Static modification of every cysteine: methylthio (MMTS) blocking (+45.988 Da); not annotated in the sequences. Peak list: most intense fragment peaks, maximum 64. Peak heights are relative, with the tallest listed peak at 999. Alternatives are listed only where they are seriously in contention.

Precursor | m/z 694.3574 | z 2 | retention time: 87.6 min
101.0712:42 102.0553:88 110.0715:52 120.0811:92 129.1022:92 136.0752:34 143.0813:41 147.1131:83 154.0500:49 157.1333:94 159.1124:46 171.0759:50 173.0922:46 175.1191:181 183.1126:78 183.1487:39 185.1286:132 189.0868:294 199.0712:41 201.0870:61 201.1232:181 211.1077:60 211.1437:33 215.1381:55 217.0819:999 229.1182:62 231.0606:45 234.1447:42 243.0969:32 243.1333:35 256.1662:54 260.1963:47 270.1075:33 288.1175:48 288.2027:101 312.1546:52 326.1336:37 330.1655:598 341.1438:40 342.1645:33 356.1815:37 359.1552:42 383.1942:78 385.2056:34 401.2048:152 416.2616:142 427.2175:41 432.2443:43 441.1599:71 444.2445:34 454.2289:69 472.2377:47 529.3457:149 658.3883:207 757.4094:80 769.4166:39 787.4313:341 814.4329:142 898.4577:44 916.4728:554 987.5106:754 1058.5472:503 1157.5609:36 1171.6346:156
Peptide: SELAAEEEIQLR
Match confidence: 99%
Chemical formula: C58H98N16O23
Calculated mass: 1386.6991 Da
Explained intensity: 78%
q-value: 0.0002
Protein: Zinc finger and BTB domain-containing protein 24 (ZBTB24, O43167)
Location: 176-187
Protein's organism: Homo sapiens
Peak identities: y1 = 175.12; y2 = 288.20; y3 = 416.26; y4 = 529.35; y5 = 658.39; y6 = 787.43; y7 = 916.47; y8 = 987.51; y9 = 1058.55; y10 = 1171.63; b2 = 217.08; b3 = 330.17; b4 = 401.20; b5 = 472.24; y6-H2O = 769.42; y7-H2O = 898.46; b2-H2O = 199.07; b3-H2O = 312.15; b4-H2O = 383.19; b5-H2O = 454.23; a2 = 189.09; a5 = 444.24; internal AA = 143.08; internal LA-CO = 157.13; internal AE-CO = 173.09; internal LA = 185.13; internal AE = 201.09; internal EL-CO = 215.14; internal EL = 243.13; internal LAA = 256.17; internal ELAA = 385.21; imm. Q = 101.07; imm. E = 102.06

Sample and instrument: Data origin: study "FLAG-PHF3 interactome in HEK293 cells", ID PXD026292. The sample was prepared from Homo sapiens. Conditions of this sample: strain: HEK293T; material: cells (anti-FLAG immunoprecipitate); time: 48 h after transfection; extract: glycine eluate, trypsin digest. Proteolysis: trypsin. Run on Q Exactive, fragmented with HCD.